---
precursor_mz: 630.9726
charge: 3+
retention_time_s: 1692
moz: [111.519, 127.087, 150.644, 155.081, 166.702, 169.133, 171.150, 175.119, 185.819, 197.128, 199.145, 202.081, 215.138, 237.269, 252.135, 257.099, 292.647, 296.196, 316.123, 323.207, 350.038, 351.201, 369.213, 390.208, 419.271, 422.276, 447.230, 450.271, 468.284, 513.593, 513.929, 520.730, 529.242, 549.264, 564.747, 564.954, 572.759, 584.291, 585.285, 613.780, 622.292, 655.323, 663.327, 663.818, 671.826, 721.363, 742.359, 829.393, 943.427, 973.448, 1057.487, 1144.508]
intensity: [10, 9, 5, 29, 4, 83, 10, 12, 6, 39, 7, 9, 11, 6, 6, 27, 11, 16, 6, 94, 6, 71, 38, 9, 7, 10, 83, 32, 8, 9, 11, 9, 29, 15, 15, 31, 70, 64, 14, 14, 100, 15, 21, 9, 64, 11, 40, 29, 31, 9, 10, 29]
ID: (-17.03)-QSPGPVVVSNNSSAHGSQR 99%
Modifications: cyclisation to pyroglutamate on the N-terminus
Formula: C77H123N27O29
Monoisotopic mass: 1889.8980 Da
Mass error: -1.1 ppm
Bonds covered: 14 of 18
Protein: Pogo transposable element with ZNF domain (POGZ, Q7Z3K3)
Taxon: Homo sapiens
Neutral mass: 1889.896 Da
Peak labels: 127.087 int. PG-28 | 155.081 int. PG | 169.133 int. PV-28 | 171.150 int. VV-28 | 175.119 y(1) | 197.128 int. PV | 199.145 int. VV | 202.081 int. SN | 252.135 int. PGP | 292.647 y(5)(2+) | 296.196 int. PVV | 316.123 int. SNN | 351.201 int. PGPV | 390.208 y(3) | 447.230 y(4) | 450.271 int. PGPVV | 520.730 y(10)-17(2+) | 529.242 y(10)(2+) | 549.264 b(6) | 564.954 y(17)(3+) | 572.759 y(11)(2+) | 584.291 y(5) | 613.780 y(12)-17(2+) | 622.292 y(12)(2+) | 655.323 y(6) | 671.826 y(13)(2+) | 721.363 y(14)(2+) | 742.359 y(7) | 829.393 y(8) | 943.427 y(9) | 1057.487 y(10) | 1144.508 y(11)

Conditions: Taxon: Homo sapiens. Precursor fragmentation: HCD.